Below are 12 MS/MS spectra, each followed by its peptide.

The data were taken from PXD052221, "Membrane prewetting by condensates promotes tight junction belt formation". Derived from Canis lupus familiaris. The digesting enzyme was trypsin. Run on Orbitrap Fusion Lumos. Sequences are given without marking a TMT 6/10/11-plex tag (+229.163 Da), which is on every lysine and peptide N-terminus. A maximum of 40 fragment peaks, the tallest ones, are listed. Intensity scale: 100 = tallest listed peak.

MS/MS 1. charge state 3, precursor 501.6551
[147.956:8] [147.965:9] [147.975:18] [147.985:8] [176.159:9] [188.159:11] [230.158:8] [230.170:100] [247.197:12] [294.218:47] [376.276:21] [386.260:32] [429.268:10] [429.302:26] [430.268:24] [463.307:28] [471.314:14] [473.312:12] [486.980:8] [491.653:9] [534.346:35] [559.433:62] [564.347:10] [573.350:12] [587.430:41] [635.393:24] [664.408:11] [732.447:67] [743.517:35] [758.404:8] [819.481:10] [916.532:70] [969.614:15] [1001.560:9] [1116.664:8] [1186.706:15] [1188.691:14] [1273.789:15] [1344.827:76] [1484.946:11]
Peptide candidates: {"KPSPTASK": "99%"}
Molecular formula: C59[13C]12H122N13[15N]3O18
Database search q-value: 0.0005
Explained peaks: {"intact tag": 230.17, "y7": 916.53, "y5": 732.45, "a1": 559.43, "b1^2": 294.22, "b1": 587.43, "a3": 743.52, "y3": 534.35, "b3^2": 386.26, "y2": 463.31, "y4": 635.39, "y1": 376.28, "b5": 969.61, "y6": 819.48, "b7^2": 564.35}

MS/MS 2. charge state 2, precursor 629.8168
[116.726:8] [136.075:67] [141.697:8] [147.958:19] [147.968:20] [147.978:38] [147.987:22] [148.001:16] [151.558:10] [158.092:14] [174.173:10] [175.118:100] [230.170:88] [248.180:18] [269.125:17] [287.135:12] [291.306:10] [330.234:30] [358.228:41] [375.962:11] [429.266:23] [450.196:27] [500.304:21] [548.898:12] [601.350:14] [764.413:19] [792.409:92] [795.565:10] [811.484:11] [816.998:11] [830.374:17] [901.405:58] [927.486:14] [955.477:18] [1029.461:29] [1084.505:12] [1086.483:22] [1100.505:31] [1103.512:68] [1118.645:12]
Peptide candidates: {"QAAEYYER": "99%"}
Molecular formula: C53[13C]4H84N13[15N]O18
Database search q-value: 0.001
Explained peaks: {"y1": 175.12, "b5": 792.41, "intact tag": 230.17, "immonium Y": 136.08, "y7": 901.41, "b1": 358.23, "a1": 330.23, "y3-17": 450.20, "b2": 429.27, "b3": 500.30, "a5": 764.41, "b6": 955.48, "y6": 830.37, "y1-17": 158.09, "b7": 1084.51, "y2-17": 287.14}

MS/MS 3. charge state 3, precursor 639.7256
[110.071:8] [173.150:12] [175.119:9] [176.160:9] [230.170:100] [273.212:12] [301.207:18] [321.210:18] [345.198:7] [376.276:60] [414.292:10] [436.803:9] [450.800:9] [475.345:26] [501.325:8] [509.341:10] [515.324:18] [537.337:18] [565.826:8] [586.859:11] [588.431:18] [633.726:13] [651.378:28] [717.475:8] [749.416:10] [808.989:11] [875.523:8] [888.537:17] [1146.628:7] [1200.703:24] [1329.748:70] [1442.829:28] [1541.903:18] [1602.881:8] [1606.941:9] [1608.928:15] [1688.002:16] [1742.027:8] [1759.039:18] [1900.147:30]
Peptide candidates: {"ALKEEGNELVK": "99%"}
Molecular formula: C77[13C]12H152N17[15N]3O25
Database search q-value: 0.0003
Explained peaks: {"intact tag": 230.17, "b8": 1329.75, "y1": 376.28, "b9": 1442.83, "y2": 475.35, "b7": 1200.70, "y3": 588.43, "b1": 301.21, "b10": 1541.90, "b5^2": 515.32, "y6": 888.54, "prec-18^3": 633.73, "a1": 273.21, "y10^2": 808.99, "b2": 414.29, "b4^2": 450.80, "y4": 717.48, "y8": 1146.63}

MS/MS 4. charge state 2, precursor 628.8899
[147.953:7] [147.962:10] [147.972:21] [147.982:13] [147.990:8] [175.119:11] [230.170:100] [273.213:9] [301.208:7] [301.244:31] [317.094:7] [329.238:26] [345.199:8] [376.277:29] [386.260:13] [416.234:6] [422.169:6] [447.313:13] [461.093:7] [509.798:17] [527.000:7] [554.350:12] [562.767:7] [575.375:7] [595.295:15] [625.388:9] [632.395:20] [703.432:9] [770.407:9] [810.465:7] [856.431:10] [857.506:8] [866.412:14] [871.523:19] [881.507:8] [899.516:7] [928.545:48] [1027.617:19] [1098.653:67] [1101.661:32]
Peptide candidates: {"VGPAAGQAK": "99%"}
Molecular formula: C50[13C]8H99N13[15N]2O15
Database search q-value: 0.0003
Explained peaks: {"intact tag": 230.17, "y8": 928.55, "a1": 301.24, "y1": 376.28, "b1": 329.24, "y4": 632.40, "y7": 871.52, "b2": 386.26, "y2": 447.31, "b4": 554.35, "y5": 703.43, "b5": 625.39, "b8": 881.51, "y3": 575.38, "b7": 810.47}

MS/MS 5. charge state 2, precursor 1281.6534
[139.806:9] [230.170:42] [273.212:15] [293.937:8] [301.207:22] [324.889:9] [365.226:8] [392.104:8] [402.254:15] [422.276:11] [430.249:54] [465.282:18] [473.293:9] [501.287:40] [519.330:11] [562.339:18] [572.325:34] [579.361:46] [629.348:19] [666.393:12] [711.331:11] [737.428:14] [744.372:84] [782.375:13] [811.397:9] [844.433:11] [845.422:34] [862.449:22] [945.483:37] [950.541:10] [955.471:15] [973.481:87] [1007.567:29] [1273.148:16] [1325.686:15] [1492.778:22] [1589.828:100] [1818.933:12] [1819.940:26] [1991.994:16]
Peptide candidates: {"AEAAGDTQPPATSEGAAAASPPPLR": "99%"}
Molecular formula: C106[13C]4H177N30[15N]O39
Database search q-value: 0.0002
Explained peaks: {"y17": 1589.83, "b8": 973.48, "b6": 744.37, "b2": 430.25, "y5": 579.36, "intact tag": 230.17, "b3": 501.29, "a8": 945.48, "b4": 572.33, "b7": 845.42, "y11": 1007.57, "y19+i": 1819.94, "y16": 1492.78, "b1": 301.21, "b5": 629.35, "y4-17": 465.28, "y5-17": 562.34, "prec-17^2": 1273.15, "a2": 402.25, "a1": 273.21, "b8-18": 955.47, "y7": 737.43, "y19": 1818.93, "y6": 666.39, "y10": 950.54, "a3": 473.29}

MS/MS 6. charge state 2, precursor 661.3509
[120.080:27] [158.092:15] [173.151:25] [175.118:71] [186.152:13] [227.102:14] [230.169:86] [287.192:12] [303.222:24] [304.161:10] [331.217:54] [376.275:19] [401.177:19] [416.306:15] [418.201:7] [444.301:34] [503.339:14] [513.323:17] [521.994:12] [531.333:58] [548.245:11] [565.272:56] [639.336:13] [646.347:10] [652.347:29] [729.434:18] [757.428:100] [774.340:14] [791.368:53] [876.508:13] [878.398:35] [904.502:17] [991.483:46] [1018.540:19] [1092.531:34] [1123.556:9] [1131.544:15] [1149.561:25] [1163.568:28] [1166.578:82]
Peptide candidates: {"TLSPEFNER": "99%"}
Molecular formula: C55[13C]4H93N14[15N]O19
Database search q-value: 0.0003
Explained peaks: {"b5": 757.43, "intact tag": 230.17, "y1": 175.12, "b3": 531.33, "y4": 565.27, "b1": 331.22, "y6": 791.37, "y8": 991.48, "y7": 878.40, "b2": 444.30, "prec-18^2": 652.35, "immonium F": 120.08, "a1": 303.22, "b7": 1018.54, "y3-17": 401.18, "a5": 729.43, "b3-18": 513.32, "b6": 904.50, "y1-17": 158.09, "a2": 416.31, "y6-17": 774.34, "internal-PE": 227.10, "a3": 503.34, "a6": 876.51, "y4-17": 548.25, "y2": 304.16, "y3": 418.20}

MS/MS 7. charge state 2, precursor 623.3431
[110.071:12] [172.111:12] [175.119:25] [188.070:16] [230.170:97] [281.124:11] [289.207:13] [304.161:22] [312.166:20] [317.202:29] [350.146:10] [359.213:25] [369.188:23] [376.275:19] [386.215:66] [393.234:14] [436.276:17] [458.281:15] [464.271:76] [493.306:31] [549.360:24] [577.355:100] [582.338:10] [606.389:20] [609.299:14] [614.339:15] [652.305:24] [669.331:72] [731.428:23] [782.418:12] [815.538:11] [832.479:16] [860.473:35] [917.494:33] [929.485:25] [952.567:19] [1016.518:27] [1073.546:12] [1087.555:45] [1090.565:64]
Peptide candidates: {"SFLPGEGPGR": "99%"}
Molecular formula: C53[13C]4H89N14[15N]O16
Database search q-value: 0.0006
Explained peaks: {"b3": 577.36, "intact tag": 230.17, "b2": 464.27, "y7": 669.33, "y4": 386.22, "b6": 860.47, "b7": 917.49, "b1": 317.20, "y9": 929.49, "y1": 175.12, "y7-17": 652.31, "a3": 549.36, "b5": 731.43, "y4-17": 369.19, "y3-17": 312.17, "a2": 436.28, "a6": 832.48, "prec-18^2": 614.34, "a1": 289.21, "y8": 782.42}

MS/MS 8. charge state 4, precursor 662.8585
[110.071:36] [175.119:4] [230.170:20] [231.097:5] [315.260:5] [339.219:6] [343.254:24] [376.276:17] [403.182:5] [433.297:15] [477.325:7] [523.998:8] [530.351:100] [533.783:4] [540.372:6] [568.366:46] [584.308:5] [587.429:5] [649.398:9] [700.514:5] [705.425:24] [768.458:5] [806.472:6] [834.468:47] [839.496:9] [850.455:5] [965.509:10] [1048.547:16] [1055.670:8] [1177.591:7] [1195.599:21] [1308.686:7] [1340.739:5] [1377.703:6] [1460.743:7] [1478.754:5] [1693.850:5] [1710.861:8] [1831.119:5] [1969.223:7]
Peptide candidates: {"IPQHEMTEISTVDVATHPGK": "99%"}
Molecular formula: C110[13C]8H192N28[15N]2O36S
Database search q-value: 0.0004
Explained peaks: {"y3": 530.35, "b5": 834.47, "b3": 568.37, "immonium H": 110.07, "b4": 705.43, "b1": 343.25, "b8": 1195.60, "intact tag": 230.17, "y1": 376.28, "b7-18": 1048.55, "y2": 433.30, "b6": 965.51, "y4-18": 649.40, "y6": 839.50, "b13": 1710.86, "b9": 1308.69, "b8-18": 1177.59, "a5": 806.47, "a3": 540.37, "b10-18": 1377.70, "y5": 768.46, "y11": 1340.74, "b11-18": 1478.75, "internal-STVD": 403.18, "internal-TE": 231.10, "a1": 315.26, "b7^2": 533.78}

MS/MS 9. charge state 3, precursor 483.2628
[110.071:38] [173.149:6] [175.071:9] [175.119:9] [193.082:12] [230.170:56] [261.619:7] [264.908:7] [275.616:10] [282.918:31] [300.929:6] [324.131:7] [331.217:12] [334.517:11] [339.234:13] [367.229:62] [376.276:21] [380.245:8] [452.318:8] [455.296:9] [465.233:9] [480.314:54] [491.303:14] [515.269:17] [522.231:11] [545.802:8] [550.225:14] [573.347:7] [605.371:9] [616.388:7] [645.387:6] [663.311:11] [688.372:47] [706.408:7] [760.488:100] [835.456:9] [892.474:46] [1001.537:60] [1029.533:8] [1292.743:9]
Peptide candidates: {"HLPEEGHLISS": "99%"}
Molecular formula: C61[13C]4H103N16[15N]O20
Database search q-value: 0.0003
Explained peaks: {"b1": 367.23, "a7": 1001.54, "intact tag": 230.17, "b2": 480.31, "b6": 892.47, "immonium H": 110.07, "b7^2": 515.27, "internal-PEEGH": 550.23, "a1": 339.23, "y2": 193.08, "internal-PEEGHL": 663.31, "b5": 835.46, "y2-18": 175.07, "b7": 1029.53, "a2": 452.32, "b4": 706.41, "internal-EGH": 324.13}

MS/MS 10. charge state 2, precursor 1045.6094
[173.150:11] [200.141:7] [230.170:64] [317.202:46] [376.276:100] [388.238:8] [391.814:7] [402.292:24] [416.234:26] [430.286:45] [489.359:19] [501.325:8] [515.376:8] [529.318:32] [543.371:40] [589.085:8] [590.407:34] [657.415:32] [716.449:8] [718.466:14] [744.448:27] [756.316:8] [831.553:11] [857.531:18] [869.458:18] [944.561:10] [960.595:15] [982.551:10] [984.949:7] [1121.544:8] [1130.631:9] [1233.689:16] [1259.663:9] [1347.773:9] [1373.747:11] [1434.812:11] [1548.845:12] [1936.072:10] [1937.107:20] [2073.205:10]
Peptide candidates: {"SILNSLSGEELQTLK": "99%"}
Molecular formula: C86[13C]8H162N20[15N]2O30
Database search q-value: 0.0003
Explained peaks: {"y1": 376.28, "intact tag": 230.17, "b1": 317.20, "b2": 430.29, "b3": 543.37, "y3": 590.41, "b4": 657.42, "b5": 744.45, "a2": 402.29, "y2": 489.36, "b6": 857.53, "y9": 1233.69, "y6": 960.60, "y4": 718.47, "y5": 831.55, "b7": 944.56, "b9": 1130.63, "b10": 1259.66, "a3": 515.38, "a5": 716.45}

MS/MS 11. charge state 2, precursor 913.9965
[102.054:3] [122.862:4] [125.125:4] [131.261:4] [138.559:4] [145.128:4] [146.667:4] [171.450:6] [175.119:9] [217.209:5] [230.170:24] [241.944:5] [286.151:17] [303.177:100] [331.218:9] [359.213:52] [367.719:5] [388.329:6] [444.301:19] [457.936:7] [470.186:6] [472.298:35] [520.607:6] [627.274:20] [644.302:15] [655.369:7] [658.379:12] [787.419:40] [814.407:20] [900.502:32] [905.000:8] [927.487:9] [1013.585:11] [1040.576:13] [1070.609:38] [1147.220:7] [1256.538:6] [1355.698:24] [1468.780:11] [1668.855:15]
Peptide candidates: {"EIWELIGIPEDQR": "99%"}
Molecular formula: C80[13C]4H132N19[15N]O25
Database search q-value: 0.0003
Explained peaks: {"y2": 303.18, "b1": 359.21, "b4": 787.42, "b7": 1070.61, "b2": 472.30, "b5": 900.50, "intact tag": 230.17, "y11": 1355.70, "y7": 814.41, "y5-17": 627.27, "a2": 444.30, "y2-17": 286.15, "y5": 644.30, "y9": 1040.58, "b3": 658.38, "y12": 1468.78, "b6": 1013.59, "a1": 331.22, "y8": 927.49, "y1": 175.12, "prec-18^2": 905.00, "internal-PEDQ": 470.19, "immonium E": 102.05}

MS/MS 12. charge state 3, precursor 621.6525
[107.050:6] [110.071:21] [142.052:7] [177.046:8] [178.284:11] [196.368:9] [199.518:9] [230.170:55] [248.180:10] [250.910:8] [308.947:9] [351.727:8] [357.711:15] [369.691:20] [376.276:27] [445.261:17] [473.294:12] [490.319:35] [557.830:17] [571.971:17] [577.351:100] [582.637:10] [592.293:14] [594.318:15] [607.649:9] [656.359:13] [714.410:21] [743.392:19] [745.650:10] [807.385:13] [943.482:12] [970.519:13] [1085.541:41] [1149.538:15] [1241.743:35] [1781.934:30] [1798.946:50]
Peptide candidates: {"SQM[Oxidation]QSLNDHSNK": "99%"}
Molecular formula: C70[13C]8H129N21[15N]2O27S
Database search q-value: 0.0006
Explained peaks: {"y3": 577.35, "intact tag": 230.17, "b8-64": 1085.54, "y2": 490.32, "y1": 376.28, "y4": 714.41, "immonium H": 110.07, "b5-64": 743.39, "b2": 445.26, "b8": 1149.54, "y4^2": 357.71, "b3": 592.29, "b5": 807.39, "b4-64": 656.36, "b7-64": 970.52, "y2-17": 473.29, "y6": 943.48}